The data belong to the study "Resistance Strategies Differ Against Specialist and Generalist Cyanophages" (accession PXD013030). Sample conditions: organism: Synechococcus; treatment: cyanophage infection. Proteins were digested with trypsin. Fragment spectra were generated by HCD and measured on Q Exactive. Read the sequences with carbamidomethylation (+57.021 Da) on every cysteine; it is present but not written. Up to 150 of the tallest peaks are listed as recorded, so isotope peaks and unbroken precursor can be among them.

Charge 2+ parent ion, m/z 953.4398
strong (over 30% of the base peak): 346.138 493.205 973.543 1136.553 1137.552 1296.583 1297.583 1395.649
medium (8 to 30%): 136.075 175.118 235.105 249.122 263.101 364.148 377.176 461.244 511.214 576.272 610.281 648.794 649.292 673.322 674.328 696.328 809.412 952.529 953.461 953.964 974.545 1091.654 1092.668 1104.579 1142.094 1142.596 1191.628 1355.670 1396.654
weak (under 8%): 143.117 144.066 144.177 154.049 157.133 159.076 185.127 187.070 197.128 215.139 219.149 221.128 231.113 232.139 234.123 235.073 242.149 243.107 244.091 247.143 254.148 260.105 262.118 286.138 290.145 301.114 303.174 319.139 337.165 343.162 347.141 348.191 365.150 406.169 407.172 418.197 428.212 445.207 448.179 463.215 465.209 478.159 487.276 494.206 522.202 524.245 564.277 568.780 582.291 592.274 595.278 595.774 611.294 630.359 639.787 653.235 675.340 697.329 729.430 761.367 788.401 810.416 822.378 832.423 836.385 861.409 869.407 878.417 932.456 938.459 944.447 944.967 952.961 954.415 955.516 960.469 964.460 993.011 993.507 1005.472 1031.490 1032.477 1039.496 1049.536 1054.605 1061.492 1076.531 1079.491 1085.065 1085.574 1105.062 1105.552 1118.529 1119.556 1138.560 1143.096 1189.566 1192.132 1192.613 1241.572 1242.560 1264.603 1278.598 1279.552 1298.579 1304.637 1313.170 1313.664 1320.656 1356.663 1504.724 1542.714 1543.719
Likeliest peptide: DFTFVCPTEITAFSDR (99%)
PTMs: only the fixed ones
Molecular formula: C85H124N20O28S
Calculated monoisotopic mass: 1904.8615 Da
Explained intensity: 55%
Bonds covered: 14 of 15
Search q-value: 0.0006
Termini: one end was not made by the enzyme
Stretches of unproven order: D1-F2
Fragment assignments:
y1: 175.118
y2: 290.145
y3: 377.176
y4: 524.245
y5: 595.278
y6: 696.328
y7: 809.412
y8: 938.459
y9: 1039.496
y10: 1136.553
y10^2: 568.780
y11: 1296.583
y11^2: 648.794
y12: 1395.649
y13: 1542.714
y14^2: 822.378
b2: 263.101
b3: 364.148
b4: 511.214
b5: 610.281
y11-NH3: 1279.552
y11-H2O^2: 639.787
b3-H2O: 346.138
b4-H2O: 493.205
b5-H2O: 592.274
a2: 235.105
a5: 582.291
internal IT-H2O: 197.128
internal IT: 215.139
internal FV-CO: 219.149
internal FT-CO: 221.128
internal FT-H2O: 231.113
internal FV: 247.143
internal FT: 249.122
internal VC: 260.105
internal TFV: 348.191
internal FVC: 407.172
b3-H2O isotope: 347.141
b3 isotope: 365.150
b4-H2O isotope: 494.206
y11^2 isotope: 649.292
y6 isotope: 697.329
y7 isotope: 810.416
y10 isotope: 1137.552
y10 2nd isotope: 1138.560
y11 isotope: 1297.583
y11 2nd isotope: 1298.579
y12 isotope: 1396.654
y13 isotope: 1543.719